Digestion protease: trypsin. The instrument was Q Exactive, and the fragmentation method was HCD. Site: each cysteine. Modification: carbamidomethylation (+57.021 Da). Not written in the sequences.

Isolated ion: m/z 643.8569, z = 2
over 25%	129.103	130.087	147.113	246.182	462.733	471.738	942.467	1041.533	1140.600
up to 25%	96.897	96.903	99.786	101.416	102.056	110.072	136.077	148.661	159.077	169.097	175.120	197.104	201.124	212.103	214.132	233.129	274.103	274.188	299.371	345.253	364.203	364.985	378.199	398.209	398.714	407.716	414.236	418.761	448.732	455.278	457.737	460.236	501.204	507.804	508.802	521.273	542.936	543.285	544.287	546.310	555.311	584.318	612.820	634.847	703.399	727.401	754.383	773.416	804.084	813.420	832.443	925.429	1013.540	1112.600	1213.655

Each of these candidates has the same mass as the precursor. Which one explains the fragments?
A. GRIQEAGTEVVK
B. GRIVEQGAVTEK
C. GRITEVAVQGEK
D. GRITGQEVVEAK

Answer: A

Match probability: 0.99
Peaks accounted for: 147.113 y1 | 246.182 y2 | 345.253 y3 | 703.399 y7 | 832.443 y8 | 214.132 b2 | 455.278 b4 | 584.318 b5 | 813.420 b8 | 942.467 b9 | 471.738 b9²⁺ | 1041.533 b10 | 521.273 b10²⁺ | 1140.600 b11 | 129.103 y1-H2O | 130.087 y1-NH3 | 407.716 y8-H2O²⁺ | 197.104 b2-NH3 | 398.209 b8-H2O²⁺ | 925.429 b9-NH3 | 462.733 b9-H2O²⁺ | 1013.540 a10 | 634.847 prec-H2O²⁺ | 159.077 internal GT | 102.056 immonium E